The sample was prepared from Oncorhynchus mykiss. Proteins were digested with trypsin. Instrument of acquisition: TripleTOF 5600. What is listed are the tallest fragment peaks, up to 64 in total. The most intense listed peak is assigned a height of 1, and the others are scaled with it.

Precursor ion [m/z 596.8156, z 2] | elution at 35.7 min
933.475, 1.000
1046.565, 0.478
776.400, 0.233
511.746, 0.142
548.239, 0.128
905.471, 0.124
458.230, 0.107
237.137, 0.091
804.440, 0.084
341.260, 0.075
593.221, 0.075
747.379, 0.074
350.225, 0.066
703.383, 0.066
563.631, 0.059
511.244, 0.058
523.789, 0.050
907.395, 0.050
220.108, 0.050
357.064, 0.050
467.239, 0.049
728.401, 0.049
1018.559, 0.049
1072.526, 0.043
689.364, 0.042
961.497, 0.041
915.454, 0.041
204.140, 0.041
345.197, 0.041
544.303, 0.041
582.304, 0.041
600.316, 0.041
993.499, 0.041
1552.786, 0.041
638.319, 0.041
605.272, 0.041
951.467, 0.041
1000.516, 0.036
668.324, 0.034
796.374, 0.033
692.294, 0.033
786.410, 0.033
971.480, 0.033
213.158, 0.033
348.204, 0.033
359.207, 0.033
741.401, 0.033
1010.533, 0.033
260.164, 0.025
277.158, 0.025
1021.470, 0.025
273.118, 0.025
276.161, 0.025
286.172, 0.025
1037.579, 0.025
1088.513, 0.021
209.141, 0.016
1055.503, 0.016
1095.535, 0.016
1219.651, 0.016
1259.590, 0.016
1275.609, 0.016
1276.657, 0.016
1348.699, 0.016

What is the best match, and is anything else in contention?
KLVTTC[+57.0215]TEIAG, probability 98%

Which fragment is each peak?
y3	260.164
y9	951.467
b3	341.260
b6	703.383
b7	804.440
b8	933.475
b8^2	467.239
b9	1046.565
b9^2	523.789
b7-H2O	786.410
b8-H2O	915.454
b8-H2O^2	458.230

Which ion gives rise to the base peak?
Identity of m/z 933.475: b8 - the first 8 residues (KLVTTCTE), charge 1+.

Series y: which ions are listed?
y3 and y9.